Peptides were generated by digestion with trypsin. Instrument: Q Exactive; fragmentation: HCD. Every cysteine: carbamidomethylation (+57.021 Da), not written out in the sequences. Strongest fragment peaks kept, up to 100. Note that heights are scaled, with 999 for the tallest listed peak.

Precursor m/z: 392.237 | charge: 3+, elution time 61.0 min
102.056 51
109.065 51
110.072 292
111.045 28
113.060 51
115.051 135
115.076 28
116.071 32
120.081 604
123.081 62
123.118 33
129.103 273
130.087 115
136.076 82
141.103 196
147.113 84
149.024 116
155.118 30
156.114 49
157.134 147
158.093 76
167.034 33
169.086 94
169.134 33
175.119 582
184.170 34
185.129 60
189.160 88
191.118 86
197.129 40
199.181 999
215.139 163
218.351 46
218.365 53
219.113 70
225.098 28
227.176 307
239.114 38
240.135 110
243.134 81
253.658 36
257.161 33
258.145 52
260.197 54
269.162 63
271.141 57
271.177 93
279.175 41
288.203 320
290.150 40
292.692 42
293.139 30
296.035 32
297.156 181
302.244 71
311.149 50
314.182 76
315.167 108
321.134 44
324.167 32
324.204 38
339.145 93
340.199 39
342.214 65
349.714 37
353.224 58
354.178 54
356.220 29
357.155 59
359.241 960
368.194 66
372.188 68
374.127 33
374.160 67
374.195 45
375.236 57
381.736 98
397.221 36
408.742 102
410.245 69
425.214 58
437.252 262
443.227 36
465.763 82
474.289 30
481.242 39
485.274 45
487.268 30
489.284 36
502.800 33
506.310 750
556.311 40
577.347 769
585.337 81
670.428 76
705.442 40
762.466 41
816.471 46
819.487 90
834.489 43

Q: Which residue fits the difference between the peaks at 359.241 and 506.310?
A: The difference is 147.069, which corresponds to phenylalanine (F), residue mass 147.068.

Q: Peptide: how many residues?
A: Peptide length = 9 residues.

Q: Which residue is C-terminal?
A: Arginine, written R.

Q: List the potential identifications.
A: LLEK(gg)AFAIR
Probability: 0.99

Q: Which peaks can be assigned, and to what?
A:
175.119	y1
288.203	y2
359.241	y3
506.310	y4
253.658	y4²⁺
577.347	y5
819.487	y6
410.245	y6²⁺
227.176	b2
356.220	b3
816.471	b6
158.093	y1-NH3
271.177	y2-NH3
342.214	y3-NH3
489.284	y4-NH3
465.763	y7-H2O²⁺
199.181	a2
157.134	AI-CO internal
185.129	AI internal
191.118	AF-CO internal
215.139	LE-CO internal
219.113	AF internal
243.134	LE internal
290.150	AFA internal
314.182	K(gg)A internal
354.178	EK(gg)-H2O internal
372.188	EK(gg) internal
425.214	EK(gg)A-H2O internal
443.227	EK(gg)A internal
485.274	LEK(gg) internal
556.311	LEK(gg)A internal
102.056	imm E
120.081	imm F

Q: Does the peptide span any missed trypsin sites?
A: Missed sites: 0.

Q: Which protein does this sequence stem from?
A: TBC1 domain family member 24 (TBC1D24, Q9ULP9), residues 285 to 293.

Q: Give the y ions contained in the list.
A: y1, y2, y3, y4, y5 and y6.